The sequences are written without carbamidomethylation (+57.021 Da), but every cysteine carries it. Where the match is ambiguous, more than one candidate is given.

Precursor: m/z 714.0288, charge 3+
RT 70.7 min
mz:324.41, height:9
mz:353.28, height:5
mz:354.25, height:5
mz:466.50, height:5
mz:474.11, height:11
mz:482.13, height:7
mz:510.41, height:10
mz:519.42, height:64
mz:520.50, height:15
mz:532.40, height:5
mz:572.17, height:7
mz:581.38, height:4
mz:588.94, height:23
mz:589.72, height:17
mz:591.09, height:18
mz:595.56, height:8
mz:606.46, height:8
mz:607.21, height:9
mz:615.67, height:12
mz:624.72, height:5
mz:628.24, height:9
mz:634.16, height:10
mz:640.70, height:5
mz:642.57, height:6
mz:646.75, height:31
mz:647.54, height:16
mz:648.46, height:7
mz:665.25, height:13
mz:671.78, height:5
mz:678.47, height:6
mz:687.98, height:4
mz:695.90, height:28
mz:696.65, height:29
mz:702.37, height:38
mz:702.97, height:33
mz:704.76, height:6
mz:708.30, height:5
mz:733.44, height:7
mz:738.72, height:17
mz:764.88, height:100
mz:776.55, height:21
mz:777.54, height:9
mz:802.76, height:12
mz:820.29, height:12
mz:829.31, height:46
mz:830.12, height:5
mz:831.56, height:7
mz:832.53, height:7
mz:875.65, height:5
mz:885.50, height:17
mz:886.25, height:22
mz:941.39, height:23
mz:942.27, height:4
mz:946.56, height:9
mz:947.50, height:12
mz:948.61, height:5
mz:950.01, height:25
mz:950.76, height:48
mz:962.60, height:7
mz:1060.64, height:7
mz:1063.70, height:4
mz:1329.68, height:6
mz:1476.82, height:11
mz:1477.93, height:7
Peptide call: QIELEHVDITSVEKPSCR
Probability correct: 99%
Mass error: +0.7 ppm | Explained intensity: 58% | Bonds covered: 14 of 17 | Source protein: Kelch repeat-containing protein 3 (KEL3, Q08979) | Precursor neutral mass: 2139.065 Da | Order not fixed by the main ion series: P15-R18
Annotated peaks: 764.88 = y13(2+); 519.42 = y4; 829.31 = y14(2+); 646.75 = y11(2+); 695.90 = y12(2+); 950.01 = y16(2+); 588.94 = y10(2+); 776.55 = y6; 591.09 = y15(3+); 885.50 = y15(2+); 738.72 = b13-H2O(2+); 520.50 = y4 isotope; 947.50 = b8-NH3; 802.76 = b14-H2O(2+); 510.41 = y13(3+); 324.41 = y5(2+); 946.56 = b8-H2O; 777.54 = y6 isotope; 595.56 = b5-H2O; 482.13 = y8(2+); 832.53 = b7-NH3; 831.56 = b7-H2O; 962.60 = y8; 1060.64 = b9-NH3; 733.44 = b6-NH3; 948.61 = b8-NH3 isotope; 532.40 = y9(2+); 353.28 = b3-H2O; 708.30 = parent-H2O(3+); 466.50 = b4-H2O; 671.78 = y17(3+); 875.65 = y7; 1063.70 = y9

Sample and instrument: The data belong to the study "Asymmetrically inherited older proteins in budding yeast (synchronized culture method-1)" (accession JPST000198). Taxon: Saccharomyces cerevisiae. Recorded for this sample: material: mother cells; treatment: alpha-factor synchronization; time: one cell cycle after G1 release; fraction: fraction 6. Proteolytic enzyme: trypsin. MS instrument: LTQ Orbitrap. Low-resolution MS/MS; allow 0.5 m/z on fragment masses.